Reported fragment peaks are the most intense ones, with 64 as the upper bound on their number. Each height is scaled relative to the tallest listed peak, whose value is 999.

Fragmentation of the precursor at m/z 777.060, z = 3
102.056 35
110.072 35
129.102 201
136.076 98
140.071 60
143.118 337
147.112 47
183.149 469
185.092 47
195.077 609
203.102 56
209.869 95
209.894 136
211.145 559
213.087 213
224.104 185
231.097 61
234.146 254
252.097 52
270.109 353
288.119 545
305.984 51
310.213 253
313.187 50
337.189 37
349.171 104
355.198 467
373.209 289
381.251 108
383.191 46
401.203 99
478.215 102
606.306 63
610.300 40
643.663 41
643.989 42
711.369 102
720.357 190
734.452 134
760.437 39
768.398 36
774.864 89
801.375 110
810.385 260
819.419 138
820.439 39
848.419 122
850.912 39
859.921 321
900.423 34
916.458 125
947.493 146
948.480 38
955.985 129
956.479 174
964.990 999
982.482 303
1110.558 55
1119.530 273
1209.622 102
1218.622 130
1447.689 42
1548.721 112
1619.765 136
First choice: ETGIPLVATNDVHYVNKEDSK
Reliability: 0.99
Chemical formula: C101H161N27O36; Theoretical neutral mass: 2328.1598 Da; Explained intensity: 71%; Cleavages seen: 18 of 20; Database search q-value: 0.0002; Species: Clostridioides difficile; Measured neutral mass: 2328.158 Da
Ions assigned:
102.056 35 a1
110.072 35 imm H
129.102 201 y1-H2O
136.076 98 imm Y
140.071 60 ?
143.118 337 ?
147.112 47 y1
183.149 469 internal IP-CO
185.092 47 ?
195.077 609 ?
203.102 56 a2
209.869 95 ?
209.894 136 ?
211.145 559 internal IP
213.087 213 b2-H2O
224.104 185 ?
231.097 61 b2
234.146 254 y2
252.097 52 ?
270.109 353 b3-H2O
288.119 545 b3
305.984 51 ?
310.213 253 internal PLV
313.187 50 ?
337.189 37 ?
349.171 104 y3
355.198 467 ?
373.209 289 a4
381.251 108 internal GIPL
383.191 46 b4-H2O
401.203 99 b4
478.215 102 y4
606.306 63 y5
610.300 40 ?
643.663 41 ?
643.989 42 ?
711.369 102 ?
720.357 190 y6
734.452 134 ?
760.437 39 ?
768.398 36 ?
774.864 89 y13++
801.375 110 y14-H2O++
810.385 260 y14++
819.419 138 y7
820.439 39 ?
848.419 122 ?
850.912 39 y15-H2O++
859.921 321 y15++
900.423 34 ?
916.458 125 y16++
947.493 146 ?
948.480 38 ?
955.985 129 y17-H2O++
956.479 174 y17-NH3++
964.990 999 y17++
982.482 303 y8
1110.558 55 ?
1119.530 273 y9
1209.622 102 ?
1218.622 130 y10
1447.689 42 y12
1548.721 112 y13
1619.765 136 y14

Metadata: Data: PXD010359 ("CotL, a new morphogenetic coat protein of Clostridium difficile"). The biological material was derived from Clostridioides difficile 630. Recorded for this sample: strain: 630; material: spores; extract: total spore proteins, urea 8 M. The digest was prepared with trypsin. Fragmentation by HCD; spectra measured on Q Exactive HF.